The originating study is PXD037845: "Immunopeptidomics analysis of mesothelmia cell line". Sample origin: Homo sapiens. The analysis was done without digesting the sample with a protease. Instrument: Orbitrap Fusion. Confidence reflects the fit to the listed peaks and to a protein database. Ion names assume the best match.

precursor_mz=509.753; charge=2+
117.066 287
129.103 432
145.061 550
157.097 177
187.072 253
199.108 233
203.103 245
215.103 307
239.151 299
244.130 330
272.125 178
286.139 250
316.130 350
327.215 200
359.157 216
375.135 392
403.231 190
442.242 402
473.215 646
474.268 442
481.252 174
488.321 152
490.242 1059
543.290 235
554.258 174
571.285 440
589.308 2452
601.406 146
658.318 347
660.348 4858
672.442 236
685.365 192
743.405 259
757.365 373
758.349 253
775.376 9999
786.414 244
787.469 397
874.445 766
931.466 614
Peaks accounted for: 490.242: y3 +REW; 589.308: y4 +V; 660.348: y5 +A; 775.376: y6 +D; 874.445: y7 +V; 931.466: y8 +G; 145.061: b2 +SG; 244.130: b3 +V; 359.157: b4 +D; 685.365: b7 +AVR; 316.130: y2-H2O; 473.215: y3-NH3; 757.365: y6-H2O; 758.349: y6-NH3; 117.066: a2; 129.103: internal GV-CO; 157.097: internal GV; 187.072: internal DA; 215.103: internal VD; 272.125: internal GVD; 286.139: internal VDA; 327.215: internal AVR; 442.242: internal DAVR
Candidate sequences:
- SGVDAVREW, 0.99
Modified residues: none | Chemical formula: C44H67N13O15 | Matched intensity: 85% | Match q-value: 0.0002 | Source protein: Epithelial sodium channel subunit alpha (SCNN1A, P37088) | Residues: 243-251 | Neutral mass: 1017.491 Da